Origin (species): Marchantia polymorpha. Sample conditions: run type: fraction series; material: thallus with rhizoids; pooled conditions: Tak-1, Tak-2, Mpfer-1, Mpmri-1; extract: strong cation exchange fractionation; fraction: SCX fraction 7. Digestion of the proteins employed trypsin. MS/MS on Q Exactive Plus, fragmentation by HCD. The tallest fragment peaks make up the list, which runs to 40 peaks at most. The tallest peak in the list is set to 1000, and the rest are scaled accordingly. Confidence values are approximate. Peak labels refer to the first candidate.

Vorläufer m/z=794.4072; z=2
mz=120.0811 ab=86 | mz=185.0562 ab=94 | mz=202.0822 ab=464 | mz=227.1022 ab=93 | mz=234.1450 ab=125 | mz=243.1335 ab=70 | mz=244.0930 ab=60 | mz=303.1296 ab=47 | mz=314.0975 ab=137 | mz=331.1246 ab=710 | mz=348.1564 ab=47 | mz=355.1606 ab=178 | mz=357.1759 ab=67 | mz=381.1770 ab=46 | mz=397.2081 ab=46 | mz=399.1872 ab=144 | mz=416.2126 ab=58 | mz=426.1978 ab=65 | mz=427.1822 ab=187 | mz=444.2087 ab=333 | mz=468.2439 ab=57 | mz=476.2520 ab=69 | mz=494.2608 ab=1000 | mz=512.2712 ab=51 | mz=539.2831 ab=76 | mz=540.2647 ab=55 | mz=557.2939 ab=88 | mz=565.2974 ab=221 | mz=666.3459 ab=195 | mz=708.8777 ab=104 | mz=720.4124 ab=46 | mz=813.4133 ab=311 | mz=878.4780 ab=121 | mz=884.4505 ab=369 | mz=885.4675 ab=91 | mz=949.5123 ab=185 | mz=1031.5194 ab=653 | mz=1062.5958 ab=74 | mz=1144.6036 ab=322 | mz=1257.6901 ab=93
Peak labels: {"y4": 494.2608, "b3": 331.1246, "y9": 1031.5194, "b2": 202.0822, "y8": 884.4505, "b4": 444.2087, "y10": 1144.6036, "y7": 813.4133, "y5": 565.2974, "y6": 666.3459, "b4-17": 427.1822, "b3-17": 314.0975, "y2": 234.1450, "b2-17": 185.0562, "y11": 1257.6901, "b5": 557.2939, "Imm-F": 120.0811, "b5-18": 539.2831, "int. EL": 243.1335, "y4-18": 476.2520, "int. NEL": 357.1759, "b4-18": 426.1978, "int. NE": 244.0930, "a4": 416.2126, "b5-17": 540.2647, "int. PYS": 348.1564, "a3": 303.1296, "y3": 397.2081}
Assignment: SNELLFAFTAPYSK (0.99)
Modified residues: none
Theoretical neutral mass: 1586.7981 Da
Share of listed intensity explained: 84%
Cleavages seen: 11 of 13
Neutral mass: 1586.800 Da